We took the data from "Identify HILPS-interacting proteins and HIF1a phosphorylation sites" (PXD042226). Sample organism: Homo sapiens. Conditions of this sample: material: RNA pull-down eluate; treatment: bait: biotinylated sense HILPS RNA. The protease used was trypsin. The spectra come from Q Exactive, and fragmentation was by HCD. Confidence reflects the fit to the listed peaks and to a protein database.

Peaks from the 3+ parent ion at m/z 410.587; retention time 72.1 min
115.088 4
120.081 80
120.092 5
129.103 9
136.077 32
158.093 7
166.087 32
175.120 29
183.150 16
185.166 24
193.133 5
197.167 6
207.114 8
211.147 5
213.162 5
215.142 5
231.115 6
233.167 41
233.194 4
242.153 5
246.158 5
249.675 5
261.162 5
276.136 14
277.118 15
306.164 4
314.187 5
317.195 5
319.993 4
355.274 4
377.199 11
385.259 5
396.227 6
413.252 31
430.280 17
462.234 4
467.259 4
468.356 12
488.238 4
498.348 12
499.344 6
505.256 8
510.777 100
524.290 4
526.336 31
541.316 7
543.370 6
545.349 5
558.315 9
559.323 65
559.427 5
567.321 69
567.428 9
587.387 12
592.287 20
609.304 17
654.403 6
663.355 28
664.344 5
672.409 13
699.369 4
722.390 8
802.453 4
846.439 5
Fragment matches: y1 = 175.120; y2 = 306.164; y3 = 377.199; y4 = 505.256; y5 = 592.287; b3 = 355.274; b4 = 468.356; b5 = 567.428; y1-NH3 = 158.093; y4-NH3 = 488.238
Ranking: {"KLIIVASQAMR": 0.90}
Monoisotopic mass: 1228.7326 Da | Intensity explained: 11% | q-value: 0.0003 | Protein: General transcription factor 3C polypeptide 1 (GTF3C1, Q12789) | Measured neutral mass: 1228.739 Da
Probably mixed in: FIEIAAR [z=2] - y2 = 246.158; b2 = 261.162; y3 = 317.195; y4 = 430.280; y5 = 559.323; y6 = 672.409